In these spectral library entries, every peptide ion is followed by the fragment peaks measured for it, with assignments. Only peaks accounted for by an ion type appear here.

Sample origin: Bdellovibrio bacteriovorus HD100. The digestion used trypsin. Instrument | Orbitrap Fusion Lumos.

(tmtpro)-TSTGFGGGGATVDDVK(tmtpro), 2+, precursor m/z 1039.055
305.2145   32 = whole tag
406.2609   45 = b1
451.3194   100 = y1
493.2953   19 = b2
550.3881   92 = y2
594.3401   31 = b3
651.3613   27 = b4
665.4141   66 = y3
770.4363   23 = a5
780.4386   30 = y4
798.4318   31 = b5
855.4581   14 = b6
879.5046   14 = y5
969.4962   17 = b8
980.5542   23 = y6
1030.0488   37 = p-H2O 2+
1097.5498   26 = b10
1198.6055   25 = b11
1279.6838   30 = y11
1412.6952   30 = b13
1483.7623   30 = y13
1527.7329   56 = b14
1626.7898   20 = b15
How sure: 0.99

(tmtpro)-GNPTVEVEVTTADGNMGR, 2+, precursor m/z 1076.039
232.1404   3 = y2
305.2147   7 = whole tag
362.2356   19 = b1
448.2840   13 = a2
476.2779   56 = b2
534.2443   100 = y5
573.3287   5 = b3
646.3833   4 = a4
649.2741   4 = y6
656.3679   3 = b4-H2O
674.3773   16 = b4
720.3068   5 = y7
745.4501   5 = a5
755.4387   4 = b5-H2O
773.4462   18 = b5
821.3556   7 = y8
874.4994   3 = a6
902.4904   21 = b6
922.4055   12 = y9
1001.5562   14 = b7
1021.4719   17 = y10
1067.0283   15 = p-H2O 2+
1067.5244   30 = p-NH3 2+
1130.5958   21 = b8
1150.5133   19 = y11
1229.6667   10 = b9
1249.5801   23 = y12
1378.6210   23 = y13
1477.6959   16 = y14
1578.7443   6 = y15
1617.8273   9 = b13
1675.7998   36 = y16
1789.8303   5 = y17
How sure: 0.99

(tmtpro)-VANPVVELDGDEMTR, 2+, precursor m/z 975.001
175.1183   25 = y1
305.2137   31 = whole tag
376.2871   30 = a1
404.2820   67 = b1
407.2041   7 = y3
475.3192   26 = b2
536.2477   49 = y4
561.3658   9 = a3
589.3621   69 = b3
653.3478   7 = internal PVVELD
708.2958   100 = y6
785.4838   21 = b5
823.3267   6 = y7
884.5483   16 = b6
936.4055   15 = y8
966.4838   22 = p-NH3 2+
1013.5949   8 = b7
1065.4489   13 = y9
1126.6752   4 = b8
1164.5184   15 = y10
1241.7085   11 = b9
1263.5884   8 = y11
1360.6385   60 = y12
1413.7521   8 = b11
1474.6753   23 = y13
1545.7170   46 = y14
How sure: 0.99

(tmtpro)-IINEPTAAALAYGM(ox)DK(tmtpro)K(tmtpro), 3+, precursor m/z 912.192
305.2137   24 = whole tag
390.3014   24 = a1
412.2172   5 = internal PTAAA
418.2983   54 = b1
442.3137   22 = y2 2+
451.3190   17 = y1
531.3826   28 = b2
593.3420   16 = y5-NH3 2+
645.4231   25 = b3
651.3899   11 = y6-CH4SO 2+
683.3882   9 = y6 2+
718.9047   9 = y7 2+
746.4719   8 = a4
774.4667   69 = b4
778.9724   6 = y9-CH4SO 2+
810.9666   8 = y9 2+
846.4852   7 = y10 2+
883.6249   12 = y2
890.8581   100 = p-CH4SO 3+
906.5230   9 = p-NH3 3+
949.0578   12 = y13-CH4SO 2+
972.5728   10 = b6
981.0559   18 = y13 2+
998.6517   10 = y3
1043.6108   9 = b7
1114.6372   8 = b8
1138.7045   18 = y5-CH4SO
1185.6782   18 = b9
1301.7728   14 = y6-CH4SO
1365.7697   12 = y6
1369.8048   13 = b11
1372.8052   19 = y7-CH4SO
1436.8046   12 = y7
How sure: 0.99

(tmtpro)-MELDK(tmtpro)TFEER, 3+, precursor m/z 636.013
286.1502   4 = y2-H2O
287.1353   11 = y2-NH3
304.1616   100 = y2
305.2143   21 = whole tag
408.2592   6 = a1
433.2043   9 = y3
436.2553   24 = b1
557.3148   72 = y6 2+
565.2973   31 = b2
580.2722   12 = y4
613.3581   31 = b5 2+
663.8822   34 = b6 2+
671.3714   15 = y8 2+
678.3824   12 = b3
681.3201   15 = y5
735.8904   14 = y9 2+
737.4167   15 = b7 2+
793.4069   58 = b4
801.9395   48 = b8 2+
1113.6254   14 = y6
1228.6511   6 = y7
1470.7657   8 = y9
How sure: 0.99